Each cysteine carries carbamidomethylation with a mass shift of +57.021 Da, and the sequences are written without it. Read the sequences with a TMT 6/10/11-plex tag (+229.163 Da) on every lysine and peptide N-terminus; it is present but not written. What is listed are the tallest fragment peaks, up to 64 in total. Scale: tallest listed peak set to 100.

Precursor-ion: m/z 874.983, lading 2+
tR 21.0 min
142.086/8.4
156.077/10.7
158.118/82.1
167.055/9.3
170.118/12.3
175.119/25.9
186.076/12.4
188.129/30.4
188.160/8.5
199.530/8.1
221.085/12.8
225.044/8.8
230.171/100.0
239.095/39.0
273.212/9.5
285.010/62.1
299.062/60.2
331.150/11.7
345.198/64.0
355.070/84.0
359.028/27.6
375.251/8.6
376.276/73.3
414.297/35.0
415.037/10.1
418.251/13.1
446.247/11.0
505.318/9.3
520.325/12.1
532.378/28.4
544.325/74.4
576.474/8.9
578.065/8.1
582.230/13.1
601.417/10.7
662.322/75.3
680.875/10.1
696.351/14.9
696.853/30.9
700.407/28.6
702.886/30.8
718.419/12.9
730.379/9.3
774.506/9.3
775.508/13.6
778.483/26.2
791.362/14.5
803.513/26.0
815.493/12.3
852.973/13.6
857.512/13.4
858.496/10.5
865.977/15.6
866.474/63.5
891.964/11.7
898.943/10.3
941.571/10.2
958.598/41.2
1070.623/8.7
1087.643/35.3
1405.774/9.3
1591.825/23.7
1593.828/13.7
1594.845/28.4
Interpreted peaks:
| m/z | ion |
|---|---|
| 376.276 | y1+ |
| 532.378 | y2+ |
| 958.598 | y6+ |
| 1087.643 | y7+ |
| 544.325 | y7++ |
| 702.886 | y10++ |
| 345.198 | b1+ |
| 446.247 | b2+ |
| 662.322 | b4+ |
| 791.362 | b5+ |
| 941.571 | y6-NH3+ |
| 1070.623 | y7-NH3+ |
| 418.251 | a2+ |
| 865.977 | precursor-H2O++ |
| 866.474 | precursor-NH3++ |
| 230.171 | tag ion |
Likeliest peptide: DTTDEGQQLRK
Assignment confidence: 98%
Chemical formula: C67[13C]8H127N19[15N]2O26 | Calculated monoisotopic mass: 1747.9470 Da | Explained intensity: 41% | Bonds covered: 6 of 10 | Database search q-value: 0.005 | Protein: Translation initiation factor eIF2B subunit epsilon (Eif2b5, Q8CHW4) | Protein's organism: Mus musculus | Precursor neutral mass: 1747.951 Da | Order not fixed by the main ion series: T3-D4, G6-L9

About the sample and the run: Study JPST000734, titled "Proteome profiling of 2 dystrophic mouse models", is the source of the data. Organism of origin: Mus musculus. Experimental condition: strain: C57BL/6 background; material: tibialis anterior muscle; health: mixed: healthy and Duchenne muscular dystrophy models; multiplexed genotypes: wild type, mdx, mdx52 (3 mice each); fraction: IEF fraction 48. Digested with trypsin. Tandem mass spectra were obtained on Q Exactive by means of HCD fragmentation.